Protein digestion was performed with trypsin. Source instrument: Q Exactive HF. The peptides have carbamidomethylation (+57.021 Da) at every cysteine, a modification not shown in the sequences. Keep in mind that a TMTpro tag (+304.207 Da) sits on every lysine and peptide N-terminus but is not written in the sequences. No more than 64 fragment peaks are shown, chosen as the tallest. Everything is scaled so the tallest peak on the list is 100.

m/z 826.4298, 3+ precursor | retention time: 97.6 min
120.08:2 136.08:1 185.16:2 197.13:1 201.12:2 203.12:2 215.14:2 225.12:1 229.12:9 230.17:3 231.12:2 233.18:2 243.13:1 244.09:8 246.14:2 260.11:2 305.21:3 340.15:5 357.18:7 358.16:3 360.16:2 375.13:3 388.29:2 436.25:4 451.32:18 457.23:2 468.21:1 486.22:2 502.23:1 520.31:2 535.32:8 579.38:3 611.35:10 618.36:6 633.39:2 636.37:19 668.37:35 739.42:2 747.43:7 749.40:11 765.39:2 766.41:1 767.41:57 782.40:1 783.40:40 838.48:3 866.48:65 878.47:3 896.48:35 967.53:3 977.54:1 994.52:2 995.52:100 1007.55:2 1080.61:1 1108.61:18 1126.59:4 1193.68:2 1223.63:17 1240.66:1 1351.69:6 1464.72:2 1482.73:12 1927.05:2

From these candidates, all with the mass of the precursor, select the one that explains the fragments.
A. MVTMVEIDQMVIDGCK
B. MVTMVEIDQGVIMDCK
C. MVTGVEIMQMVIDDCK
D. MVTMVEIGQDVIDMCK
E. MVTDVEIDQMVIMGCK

Answer: A
Matched b and y ions stand at 16 for A, 13 for B, 5 for C, 10 for D and 6 for E.

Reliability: confident
Interpreted peaks: 201.12 = int(VT), 203.12 = int(MV-CO), 215.14 = int(EI-CO), 225.12 = int(EI-H2O), 229.12 = int(VE), 231.12 = int(MV), 243.13 = int(EI), 244.09 = int(DQ), 260.11 = int(QM), 305.21 = cleaved tag, 340.15 = int(EID-H2O), 357.18 = int(IDQ), 358.16 = int(EID), 360.16 = int(MVE), 375.13 = int(DQM), 436.25 = b1, 451.32 = y1, 457.23 = int(VEID), 486.22 = int(EIDQ), 535.32 = b2, 611.35 = y2, 618.36 = b3-H2O, 636.37 = b3, 668.37 = y3, 739.42 = a4, 749.40 = b4-H2O, 765.39 = y4-H2O, 767.41 = b4, 783.40 = y4, 838.48 = a5, 866.48 = b5, 878.47 = y5-H2O, 896.48 = y5, 967.53 = a6, 977.54 = y6-H2O, 995.52 = b6, 1080.61 = a7, 1108.61 = b7, 1126.59 = y7, 1223.63 = b8, 1351.69 = b9, 1464.72 = b10-H2O, 1482.73 = b10